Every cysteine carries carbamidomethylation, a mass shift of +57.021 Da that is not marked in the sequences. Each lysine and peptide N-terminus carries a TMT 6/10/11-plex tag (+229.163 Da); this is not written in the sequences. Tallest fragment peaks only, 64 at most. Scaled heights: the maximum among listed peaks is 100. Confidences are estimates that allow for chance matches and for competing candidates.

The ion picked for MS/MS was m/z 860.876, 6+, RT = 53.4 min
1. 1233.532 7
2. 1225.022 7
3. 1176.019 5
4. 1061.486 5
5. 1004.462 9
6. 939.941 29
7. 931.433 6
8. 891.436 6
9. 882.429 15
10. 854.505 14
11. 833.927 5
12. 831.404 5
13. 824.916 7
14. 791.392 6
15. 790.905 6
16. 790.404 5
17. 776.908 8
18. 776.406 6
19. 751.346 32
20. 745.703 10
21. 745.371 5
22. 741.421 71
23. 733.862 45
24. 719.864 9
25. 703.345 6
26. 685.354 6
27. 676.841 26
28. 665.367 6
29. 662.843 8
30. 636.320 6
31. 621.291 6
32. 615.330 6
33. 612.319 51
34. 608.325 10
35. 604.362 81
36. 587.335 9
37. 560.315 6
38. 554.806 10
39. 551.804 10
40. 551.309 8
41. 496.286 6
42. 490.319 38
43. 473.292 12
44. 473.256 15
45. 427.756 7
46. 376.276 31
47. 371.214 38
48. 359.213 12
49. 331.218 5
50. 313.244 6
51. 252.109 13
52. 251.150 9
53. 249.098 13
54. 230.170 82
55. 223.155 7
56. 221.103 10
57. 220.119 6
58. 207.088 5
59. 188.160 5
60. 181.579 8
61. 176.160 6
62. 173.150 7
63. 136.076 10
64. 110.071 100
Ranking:
- ENYDKDENIS(ph)DDENNDDQHNNS(ph)DKDDDQHIHNNK, probability 99%
PTMs: phosphorylation on S10 and phosphorylation on S22; Explained intensity: 83%; Bond coverage: 16 of 33; Protein: WD repeat-containing protein (PF3D7_0725300, Q8IBJ8); Protein positions: 403-436; Taxon: Plasmodium falciparum; Neutral mass: 5159.212 Da; Order not fixed by the main ion series: S10-D27
Peak labels: imm H 110.071, imm Y 136.076, internal HI-CO 223.155, cleaved tag 230.170, internal HI 251.150, internal HN 252.109, a1 331.218, b1 359.213, y4^2+ 371.214, y1 376.276, y5^2+ 427.756, b2 473.256, y2-NH3 473.292, y2 490.319, y6^2+ 496.286, y7-NH3^2+ 551.804, b5^2+ 554.806, y7^2+ 560.315, y3-NH3 587.335, y3 604.362, a3 608.325, b6^2+ 612.319, b3 636.320, b7^2+ 676.841, internal DKDD 703.345, b8^2+ 733.862, y4 741.421, b4 751.346, b9^2+ 790.404, b9^2+ M+1 790.905, b10-H3PO4^2+ 824.916, y5 854.505, b11-H3PO4^2+ 882.429, b12-H3PO4^2+ 939.941, b13-H3PO4^2+ 1004.462, b14-H3PO4^2+ 1061.486, b16-H3PO4^2+ 1176.019, b17-H3PO4^2+ 1233.532

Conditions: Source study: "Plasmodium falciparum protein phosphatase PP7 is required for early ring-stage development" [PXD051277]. Organism of origin: Plasmodium falciparum 3D7. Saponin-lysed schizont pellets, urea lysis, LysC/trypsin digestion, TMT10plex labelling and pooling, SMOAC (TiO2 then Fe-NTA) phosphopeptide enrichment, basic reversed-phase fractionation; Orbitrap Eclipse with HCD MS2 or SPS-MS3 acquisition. Sample conditions: strain: 3D7 DiCre PP7-HA:loxP; material: schizonts (saponin-lysed parasite pellet); medium: RPMI 1640 with Albumax II in human erythrocytes; extract: SMOAC phosphopeptide enrichment, basic reversed-phase fractionation; tmt channels: vehicle (DMSO) vs rapamycin-induced PP7 disruption, 5 each; fraction: fraction 4. Digestion was done with trypsin. Fragmentation by HCD; spectra measured on Orbitrap Eclipse.